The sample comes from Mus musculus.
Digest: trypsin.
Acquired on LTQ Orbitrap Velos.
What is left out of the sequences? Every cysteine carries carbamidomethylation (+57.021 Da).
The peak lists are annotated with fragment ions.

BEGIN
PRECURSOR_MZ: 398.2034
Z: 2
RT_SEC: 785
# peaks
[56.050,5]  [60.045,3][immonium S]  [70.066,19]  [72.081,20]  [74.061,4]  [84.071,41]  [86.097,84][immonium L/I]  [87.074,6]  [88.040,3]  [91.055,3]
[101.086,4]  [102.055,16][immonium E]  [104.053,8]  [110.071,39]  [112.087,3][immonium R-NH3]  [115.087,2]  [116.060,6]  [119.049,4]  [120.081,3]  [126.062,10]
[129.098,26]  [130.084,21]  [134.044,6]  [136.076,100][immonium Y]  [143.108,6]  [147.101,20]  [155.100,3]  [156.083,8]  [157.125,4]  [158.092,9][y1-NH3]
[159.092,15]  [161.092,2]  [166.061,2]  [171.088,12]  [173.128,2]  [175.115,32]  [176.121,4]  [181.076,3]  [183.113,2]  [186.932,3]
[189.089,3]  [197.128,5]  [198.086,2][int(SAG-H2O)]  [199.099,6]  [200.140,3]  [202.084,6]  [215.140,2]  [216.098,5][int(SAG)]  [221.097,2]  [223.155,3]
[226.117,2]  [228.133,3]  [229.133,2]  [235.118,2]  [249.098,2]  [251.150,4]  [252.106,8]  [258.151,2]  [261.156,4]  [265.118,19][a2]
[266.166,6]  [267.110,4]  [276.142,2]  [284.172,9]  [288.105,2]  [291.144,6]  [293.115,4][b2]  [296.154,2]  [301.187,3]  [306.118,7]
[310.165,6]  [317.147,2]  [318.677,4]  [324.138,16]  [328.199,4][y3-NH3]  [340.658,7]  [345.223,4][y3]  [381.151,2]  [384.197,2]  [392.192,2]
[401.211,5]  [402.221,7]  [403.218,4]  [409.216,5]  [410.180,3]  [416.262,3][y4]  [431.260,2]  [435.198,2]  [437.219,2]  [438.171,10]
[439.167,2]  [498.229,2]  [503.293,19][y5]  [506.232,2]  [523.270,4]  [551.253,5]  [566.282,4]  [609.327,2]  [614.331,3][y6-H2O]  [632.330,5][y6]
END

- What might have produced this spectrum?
  YESAGLR
Match confidence: probable, 95%

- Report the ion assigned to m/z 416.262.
  At m/z 416.262 the ion is y4, which denotes the last 4 residues (AGLR), charge 1+.

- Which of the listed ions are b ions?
  b2.

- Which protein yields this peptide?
  Phosphoribosylformylglycinamidine synthase (Pfas, Q5SUR0), residues 967 to 973.

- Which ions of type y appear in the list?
  y3, y4, y5 and y6.